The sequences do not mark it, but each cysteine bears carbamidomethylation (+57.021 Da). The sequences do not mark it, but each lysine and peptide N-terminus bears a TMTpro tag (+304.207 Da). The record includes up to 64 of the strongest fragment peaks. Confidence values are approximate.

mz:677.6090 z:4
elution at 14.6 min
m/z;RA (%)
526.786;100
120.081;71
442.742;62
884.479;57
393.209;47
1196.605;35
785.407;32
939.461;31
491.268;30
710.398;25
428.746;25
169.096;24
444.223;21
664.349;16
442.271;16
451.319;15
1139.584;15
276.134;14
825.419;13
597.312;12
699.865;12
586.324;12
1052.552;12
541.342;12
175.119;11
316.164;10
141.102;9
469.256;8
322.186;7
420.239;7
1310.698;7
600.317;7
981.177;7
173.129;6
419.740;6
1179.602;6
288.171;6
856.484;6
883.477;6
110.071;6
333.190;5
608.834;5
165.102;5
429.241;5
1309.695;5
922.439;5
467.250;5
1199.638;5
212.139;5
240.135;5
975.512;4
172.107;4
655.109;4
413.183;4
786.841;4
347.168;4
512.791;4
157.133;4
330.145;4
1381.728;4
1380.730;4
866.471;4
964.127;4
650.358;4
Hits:
1) HVEDVPAFQALGSLNDLQFFR [near certain, 99%]
Modifications: only the fixed ones
Mass error: -0.8 ppm
Intensity explained: 81%
Cleavages seen: 18 of 20
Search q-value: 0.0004
Order not shown by the fragments: E3-D4, S13-L14
Peak annotations:
mz,ion
110.071,immonium H
120.081,immonium F
141.102,int(PA-CO)
169.096,int(PA)
175.119,y(1)
276.134,int(FQ)
316.164,int(PAF)
322.186,y(2)
347.168,int(AFQ)
393.209,b(4)^2
442.271,b(1)
442.742,b(5)^2
444.223,int(PAFQ)
469.256,y(3)
491.268,b(6)^2
526.786,b(7)^2
541.342,b(2)
597.312,y(4)
600.317,b(8)^2
664.349,b(9)^2
699.865,b(10)^2
710.398,y(5)
785.407,b(4)
825.419,y(6)
856.484,a(5)
866.471,b(5)-H2O
884.479,b(5)
922.439,y(7)-NH3
939.461,y(7)
1052.552,b(7)
1139.584,y(9)
1196.605,y(10)
1199.638,b(8)
1309.695,y(11)
1310.698,y(11) isotope
1380.730,y(12)
1381.728,y(12) isotope

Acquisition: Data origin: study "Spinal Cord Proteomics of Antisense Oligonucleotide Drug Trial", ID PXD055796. Organism: Homo sapiens. Sample conditions: run type: fraction series; material: spinal cord tissue; extract: high-pH reversed-phase peptide fraction; fraction: 05. The peptides result from digestion with trypsin. MS/MS on Orbitrap Astral, fragmentation by HCD.